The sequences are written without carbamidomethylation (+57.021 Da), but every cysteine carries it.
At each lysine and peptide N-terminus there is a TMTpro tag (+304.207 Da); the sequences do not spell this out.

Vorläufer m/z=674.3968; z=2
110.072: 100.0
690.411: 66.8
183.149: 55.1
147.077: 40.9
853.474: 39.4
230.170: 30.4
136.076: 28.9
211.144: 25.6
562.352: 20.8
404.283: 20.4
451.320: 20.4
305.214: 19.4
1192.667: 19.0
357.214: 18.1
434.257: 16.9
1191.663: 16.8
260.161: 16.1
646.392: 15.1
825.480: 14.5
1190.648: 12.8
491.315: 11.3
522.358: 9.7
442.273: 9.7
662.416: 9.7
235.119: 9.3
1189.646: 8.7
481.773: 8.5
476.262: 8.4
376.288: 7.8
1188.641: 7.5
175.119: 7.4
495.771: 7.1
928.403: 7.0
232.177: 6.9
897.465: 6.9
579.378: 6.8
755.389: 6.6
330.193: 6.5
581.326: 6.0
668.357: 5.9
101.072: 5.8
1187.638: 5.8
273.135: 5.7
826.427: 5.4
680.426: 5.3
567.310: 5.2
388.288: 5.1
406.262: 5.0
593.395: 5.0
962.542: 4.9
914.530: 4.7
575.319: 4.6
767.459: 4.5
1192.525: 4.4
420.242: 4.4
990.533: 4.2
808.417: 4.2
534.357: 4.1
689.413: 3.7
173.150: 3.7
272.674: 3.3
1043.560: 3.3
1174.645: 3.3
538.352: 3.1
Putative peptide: EFSSAAK
How sure: highly likely, 90%
Not ruled out: none
Modifications: only the fixed ones
Molecular formula: C48[13C]14H100N10[15N]4O18
Precursor error: +7.4 ppm
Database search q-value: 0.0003
Residues the ladder does not order: none
Ions assigned:
- y1 +K, 451.32
- y2 +A, 522.36
- y3 +A, 593.40
- y4 +S, 680.43
- y5 +S, 767.46
- y6 +F, 914.53
- b1 +E, 434.26
- b2 +F, 581.33
- b3 +S, 668.36
- b4 +S, 755.39
- b5 +A, 826.43
- b6 +A, 897.47
- y4-H2O, 662.42
- b5-H2O, 808.42
- a1, 406.26
- tag ion, 305.21

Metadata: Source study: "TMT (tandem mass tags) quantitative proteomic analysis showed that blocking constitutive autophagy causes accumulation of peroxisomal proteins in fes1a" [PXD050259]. In terms of species, the sample is from Arabidopsis thaliana. The digesting enzyme was trypsin. Instrument: Q Exactive HF, HCD.